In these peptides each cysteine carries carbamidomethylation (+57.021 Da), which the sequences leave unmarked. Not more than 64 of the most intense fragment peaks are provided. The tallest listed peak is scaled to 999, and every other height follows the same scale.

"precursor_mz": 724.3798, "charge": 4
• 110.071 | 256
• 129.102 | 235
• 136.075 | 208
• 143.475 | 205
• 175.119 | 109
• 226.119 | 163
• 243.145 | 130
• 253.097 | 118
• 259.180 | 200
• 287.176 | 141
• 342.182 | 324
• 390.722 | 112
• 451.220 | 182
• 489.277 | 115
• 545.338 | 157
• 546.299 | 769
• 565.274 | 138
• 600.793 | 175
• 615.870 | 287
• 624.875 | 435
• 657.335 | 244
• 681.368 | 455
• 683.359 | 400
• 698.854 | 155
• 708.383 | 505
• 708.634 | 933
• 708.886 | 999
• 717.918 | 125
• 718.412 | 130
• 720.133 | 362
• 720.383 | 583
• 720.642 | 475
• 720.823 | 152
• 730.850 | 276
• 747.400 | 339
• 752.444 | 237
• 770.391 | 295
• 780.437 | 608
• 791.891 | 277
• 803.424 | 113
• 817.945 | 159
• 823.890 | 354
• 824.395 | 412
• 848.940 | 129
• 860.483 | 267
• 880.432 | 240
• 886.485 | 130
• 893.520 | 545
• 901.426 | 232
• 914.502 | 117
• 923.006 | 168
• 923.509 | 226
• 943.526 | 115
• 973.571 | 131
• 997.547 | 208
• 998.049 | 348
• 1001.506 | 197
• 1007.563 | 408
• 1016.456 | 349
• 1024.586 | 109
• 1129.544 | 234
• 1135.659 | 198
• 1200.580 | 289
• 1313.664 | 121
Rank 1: RPIEANVINKLWM(ox)IALDMSHGINSR (confidence 90%)
PTMs: oxidation on M13 | Molecular formula: C126H208N38O36S2 | Calculated monoisotopic mass: 2893.5055 Da | Error: -5.3 ppm | Intensity explained: 76% | Backbone bonds with an ion: 17 of 24 | Species: Caenorhabditis elegans | Order taken from the database: R1-N6, I22-S24
Marked peaks: 110.071 -> imm(H), 175.119 -> y1, 243.145 -> internal NK, 342.182 -> y6²⁺, 390.722 -> b7²⁺, 451.220 -> y8²⁺, 489.277 -> y4, 546.299 -> y5, 565.274 -> y10²⁺, 600.793 -> y11²⁺, 615.870 -> b11-H2O²⁺, 624.875 -> b11²⁺, 657.335 -> y12²⁺, 681.368 -> b6, 683.359 -> y6, 698.854 -> y13-CH4SO²⁺, 708.383 -> p-CH4SO⁴⁺, 708.634 -> p-CH4SO⁴⁺ 13C, 708.886 -> p-CH4SO⁴⁺ 13C2, 717.918 -> b12²⁺, 720.133 -> p-NH3⁴⁺, 720.383 -> p-NH3⁴⁺ 13C, 730.850 -> y13²⁺, 752.444 -> a7, 770.391 -> y7, 780.437 -> b7, 791.891 -> y14-CH4SO²⁺, 823.890 -> y14²⁺, 824.395 -> y14²⁺ 13C, 880.432 -> y15²⁺, 893.520 -> b8, 901.426 -> y8, 997.547 -> b17²⁺, 998.049 -> b17²⁺ 13C, 1001.506 -> y17²⁺, 1007.563 -> b9, 1016.456 -> y9, 1129.544 -> y10, 1135.659 -> b10, 1200.580 -> y11, 1313.664 -> y12

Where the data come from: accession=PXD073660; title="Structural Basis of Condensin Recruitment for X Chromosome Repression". Origin (species): Caenorhabditis elegans. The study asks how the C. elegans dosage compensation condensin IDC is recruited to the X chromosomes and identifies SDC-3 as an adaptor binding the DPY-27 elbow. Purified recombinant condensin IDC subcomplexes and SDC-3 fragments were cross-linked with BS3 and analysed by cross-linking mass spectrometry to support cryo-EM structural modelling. The digestion used trypsin. Acquired on Orbitrap Ascend.